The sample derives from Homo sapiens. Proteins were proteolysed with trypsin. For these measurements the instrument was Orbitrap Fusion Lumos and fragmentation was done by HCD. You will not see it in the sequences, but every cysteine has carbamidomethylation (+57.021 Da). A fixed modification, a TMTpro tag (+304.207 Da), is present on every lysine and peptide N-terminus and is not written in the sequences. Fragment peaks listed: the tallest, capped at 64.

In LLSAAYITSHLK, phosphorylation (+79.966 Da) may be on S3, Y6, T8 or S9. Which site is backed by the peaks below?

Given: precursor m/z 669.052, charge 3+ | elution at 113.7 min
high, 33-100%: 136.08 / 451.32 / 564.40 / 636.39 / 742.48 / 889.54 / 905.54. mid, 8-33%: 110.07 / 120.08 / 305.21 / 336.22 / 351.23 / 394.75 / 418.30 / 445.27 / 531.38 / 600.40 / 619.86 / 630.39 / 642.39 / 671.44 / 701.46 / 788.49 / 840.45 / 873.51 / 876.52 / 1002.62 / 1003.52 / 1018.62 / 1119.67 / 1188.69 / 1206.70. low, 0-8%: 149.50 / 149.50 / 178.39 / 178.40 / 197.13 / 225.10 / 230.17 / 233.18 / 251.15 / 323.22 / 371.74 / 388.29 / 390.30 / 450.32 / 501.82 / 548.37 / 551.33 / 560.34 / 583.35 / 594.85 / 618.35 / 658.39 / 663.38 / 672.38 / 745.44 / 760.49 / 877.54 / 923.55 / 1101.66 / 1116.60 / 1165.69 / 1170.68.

The ions y7²⁺ at 583.35, b5 at 840.45 and y7 at 1165.69 fit S3 and not Y6. Take b5 at 840.45, y5 at 889.54 and b6 at 1003.52: this evidence fits S3 and not T8. Ion(s) y4 at 788.49, b5 at 840.45 and y5 at 889.54: match for S3, no match for S9. The site is S3, that is, LLS(ph)AAYITSHLK.

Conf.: 0.99
Interpreted peaks:
110.07: H immonium
136.08: Y immonium
225.10: internal SH
251.15: internal HL
305.21: cleaved tag
351.23: y3²⁺
390.30: a1
394.75: y4²⁺
418.30: b1
445.27: y5²⁺
451.32: y1
501.82: y6²⁺
531.38: b2
564.40: y2
583.35: y7²⁺
600.40: b3-H3PO4
636.39: p-H3PO4³⁺
663.38: p-NH3³⁺
671.44: b4-H3PO4
672.38: b10-H3PO4²⁺
701.46: y3
742.48: b5-H3PO4
745.44: y11-H3PO4²⁺
788.49: y4
840.45: b5
889.54: y5
905.54: b6-H3PO4
1002.62: y6
1003.52: b6
1018.62: b7-H3PO4
1116.60: b7
1119.67: b8-H3PO4
1165.69: y7
1206.70: b9-H3PO4